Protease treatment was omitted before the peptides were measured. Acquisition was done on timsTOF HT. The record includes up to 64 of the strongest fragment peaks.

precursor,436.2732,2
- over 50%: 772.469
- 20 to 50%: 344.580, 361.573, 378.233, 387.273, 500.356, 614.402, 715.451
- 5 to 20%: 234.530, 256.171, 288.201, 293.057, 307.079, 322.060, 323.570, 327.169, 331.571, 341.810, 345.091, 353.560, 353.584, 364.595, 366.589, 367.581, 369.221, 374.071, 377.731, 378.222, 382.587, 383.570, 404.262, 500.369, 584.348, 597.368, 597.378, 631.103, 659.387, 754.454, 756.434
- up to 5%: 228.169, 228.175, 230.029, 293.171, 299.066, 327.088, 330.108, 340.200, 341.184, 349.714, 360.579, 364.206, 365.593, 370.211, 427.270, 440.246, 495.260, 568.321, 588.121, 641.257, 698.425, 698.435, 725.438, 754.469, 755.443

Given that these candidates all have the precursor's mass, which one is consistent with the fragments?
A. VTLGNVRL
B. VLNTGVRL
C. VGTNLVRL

(C)
b and y ions with a match: 4 for A, 5 for B and 7 for C.

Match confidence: confident
Fragment ions:
- 288.201: y2
- 349.714: y6-NH3++
- 377.731: y7-H2O++
- 378.222: y7-NH3++
- 387.273: y3
- 427.270: p-H2O++
- 500.356: y4
- 584.348: b6
- 597.368: y5-NH3
- 614.402: y5
- 698.425: y6-NH3
- 715.451: y6
- 754.454: y7-H2O
- 755.443: y7-NH3
- 772.469: y7